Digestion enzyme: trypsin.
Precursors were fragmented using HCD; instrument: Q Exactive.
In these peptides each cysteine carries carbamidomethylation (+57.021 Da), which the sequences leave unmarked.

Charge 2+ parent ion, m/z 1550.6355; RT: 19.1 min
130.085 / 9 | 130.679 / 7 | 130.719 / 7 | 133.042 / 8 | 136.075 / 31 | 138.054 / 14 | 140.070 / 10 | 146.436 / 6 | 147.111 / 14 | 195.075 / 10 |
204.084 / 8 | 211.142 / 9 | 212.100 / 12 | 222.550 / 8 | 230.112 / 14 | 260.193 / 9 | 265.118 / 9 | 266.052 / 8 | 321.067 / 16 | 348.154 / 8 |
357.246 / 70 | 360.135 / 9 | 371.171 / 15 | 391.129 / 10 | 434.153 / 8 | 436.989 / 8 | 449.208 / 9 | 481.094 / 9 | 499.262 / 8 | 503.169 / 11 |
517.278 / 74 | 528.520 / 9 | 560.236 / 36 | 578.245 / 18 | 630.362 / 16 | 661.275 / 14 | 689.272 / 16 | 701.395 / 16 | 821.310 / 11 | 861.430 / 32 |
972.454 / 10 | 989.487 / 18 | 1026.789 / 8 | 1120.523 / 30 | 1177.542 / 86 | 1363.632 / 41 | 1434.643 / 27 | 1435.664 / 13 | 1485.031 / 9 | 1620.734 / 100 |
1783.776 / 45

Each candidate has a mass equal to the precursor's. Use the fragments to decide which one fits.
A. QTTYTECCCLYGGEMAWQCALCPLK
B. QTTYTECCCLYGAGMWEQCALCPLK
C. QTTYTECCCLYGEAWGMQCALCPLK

The answer is C, QTTYTECCCLYGEAWGMQCALCPLK. Matched ions (b and y): 11 for A, 12 for B and 15 for C.

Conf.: 99%
Labelled peaks: y1 +K at 147.11 | y2 +L at 260.19 | y3 +P at 357.25 | y4 +C at 517.28 | y5 +L at 630.36 | y6 +A at 701.40 | y7 +C at 861.43 | y8 +Q at 989.49 | y9 +M at 1120.52 | y10 +G at 1177.54 | y11 +W at 1363.63 | y12 +A at 1434.64 | y14 +GE at 1620.73 | y15 +Y at 1783.78 | b2 +QT at 230.11 | y1-NH3 at 130.09 | y4-H2O at 499.26 | y8-NH3 at 972.45 | b2-H2O at 212.10 | b5-NH3 at 578.25 | PL internal at 211.14 | TY internal at 265.12 | CC internal at 321.07 | LCP internal at 371.17 | CCL internal at 434.15 | CCC internal at 481.09 | immonium C(cam) at 133.04 | immonium Y at 136.08